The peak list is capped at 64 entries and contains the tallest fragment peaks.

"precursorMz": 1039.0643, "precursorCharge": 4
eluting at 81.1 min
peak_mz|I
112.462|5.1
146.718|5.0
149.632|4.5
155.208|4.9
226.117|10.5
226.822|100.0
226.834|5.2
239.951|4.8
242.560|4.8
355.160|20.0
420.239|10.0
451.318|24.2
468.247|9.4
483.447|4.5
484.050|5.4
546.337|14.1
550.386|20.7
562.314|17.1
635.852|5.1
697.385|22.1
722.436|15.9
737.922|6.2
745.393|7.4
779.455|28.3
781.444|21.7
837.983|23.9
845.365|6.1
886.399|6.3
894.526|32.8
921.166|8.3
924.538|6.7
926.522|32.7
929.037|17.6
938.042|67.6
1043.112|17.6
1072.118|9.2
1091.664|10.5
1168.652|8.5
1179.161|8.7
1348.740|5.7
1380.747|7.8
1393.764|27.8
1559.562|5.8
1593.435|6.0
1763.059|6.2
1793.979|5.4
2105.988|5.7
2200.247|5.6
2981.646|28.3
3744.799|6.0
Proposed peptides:
1. (tmtpro)-DAAPK(tmtpro)PATGGSLLSPLGSQGM(ox)QAPQEIFGGDVK(tmtpro) 0.99
Molecular formula: C164[13C]21H301N41[15N]6O57S; Theoretical neutral mass: 4152.2347 Da; Precursor mass error: -1.6 ppm; Protein's organism: Bdellovibrio bacteriovorus; Neutral mass: 4152.228 Da
Peak annotations: 451.318: y1, 550.386: y2, 722.436: y4, 779.455: y5, 926.522: y6, 1168.652: y8, 1393.764: y10, 697.385: y10²⁺, 420.239: b1, 562.314: b3, 1091.664: b5, 546.337: b5²⁺, 737.922: b10²⁺, 781.444: b11²⁺, 837.983: b12²⁺, 894.526: b13²⁺, 938.042: b14²⁺, 1043.112: b16²⁺, 1179.161: b19²⁺, 1380.747: b23²⁺, 929.037: b14-H2O²⁺, 226.117: internal PQ, 355.160: internal PQE, 468.247: internal PQEI

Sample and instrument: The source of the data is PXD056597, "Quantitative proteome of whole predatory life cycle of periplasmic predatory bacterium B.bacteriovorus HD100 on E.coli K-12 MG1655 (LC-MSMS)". The origin of the sample is Bdellovibrio bacteriovorus HD100. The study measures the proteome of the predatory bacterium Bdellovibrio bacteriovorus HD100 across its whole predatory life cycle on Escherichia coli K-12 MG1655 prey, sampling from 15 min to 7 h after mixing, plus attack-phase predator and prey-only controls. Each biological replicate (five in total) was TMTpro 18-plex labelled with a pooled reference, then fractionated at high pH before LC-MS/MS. Conditions of this sample: strain: HD100 and K-12 MG1655; material: cell pellet; genotype: wild type; medium: Ca/HEPES buffer. The protease used was trypsin. Instrument of acquisition: Orbitrap Fusion Lumos.